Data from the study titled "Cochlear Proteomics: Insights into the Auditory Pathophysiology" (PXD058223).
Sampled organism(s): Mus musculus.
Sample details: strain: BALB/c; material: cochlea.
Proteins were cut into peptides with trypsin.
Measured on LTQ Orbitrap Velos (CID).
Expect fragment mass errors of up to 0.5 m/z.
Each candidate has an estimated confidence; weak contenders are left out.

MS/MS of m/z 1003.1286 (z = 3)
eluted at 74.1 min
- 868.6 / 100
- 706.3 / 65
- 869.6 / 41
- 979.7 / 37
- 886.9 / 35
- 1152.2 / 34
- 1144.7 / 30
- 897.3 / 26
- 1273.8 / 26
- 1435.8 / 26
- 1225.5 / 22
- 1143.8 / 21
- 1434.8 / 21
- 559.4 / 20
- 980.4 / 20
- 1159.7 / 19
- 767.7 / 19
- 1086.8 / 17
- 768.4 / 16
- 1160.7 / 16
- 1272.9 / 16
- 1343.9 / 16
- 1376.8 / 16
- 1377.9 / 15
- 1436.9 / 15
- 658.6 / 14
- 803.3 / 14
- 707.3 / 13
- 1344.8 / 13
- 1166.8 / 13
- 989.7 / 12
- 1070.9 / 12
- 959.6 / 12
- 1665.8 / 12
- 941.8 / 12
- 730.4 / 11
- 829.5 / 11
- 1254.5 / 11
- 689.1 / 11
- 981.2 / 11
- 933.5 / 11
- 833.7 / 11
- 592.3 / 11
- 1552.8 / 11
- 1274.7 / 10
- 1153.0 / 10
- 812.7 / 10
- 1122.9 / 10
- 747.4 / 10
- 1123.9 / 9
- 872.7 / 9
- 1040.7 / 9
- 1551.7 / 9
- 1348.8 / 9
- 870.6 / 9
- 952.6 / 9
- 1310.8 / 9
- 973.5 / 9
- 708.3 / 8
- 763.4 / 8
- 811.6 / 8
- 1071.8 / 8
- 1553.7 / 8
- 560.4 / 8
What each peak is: [(559.4, "y4"), (658.6, "y5"), (868.6, "y7"), (1143.8, "y9"), (1272.9, "y10"), (1343.9, "y11"), (592.3, "b5"), (706.3, "b6"), (803.3, "b7"), (1551.7, "b14"), (1225.5, "b22²⁺"), (979.7, "y8-NH3"), (1166.8, "b21-H2O²⁺"), (560.4, "y4 iso1"), (707.3, "b6 iso1"), (869.6, "y7 iso1"), (1344.8, "y11 iso1"), (1552.8, "b14 iso1")]
Match: C(cam)C(cam)AEANPPAC(cam)YGTVLAEFQPLVE(cam)EPK
Estimated confidence: 0.20
Runners-up: C(cam)C(cam)AEANPPAC(cam)YGTVLAEFQPLVEE(cam)PK [0.20]
Too few site-determining ions to place the modification firmly.
Neutral mass: 3006.364 Da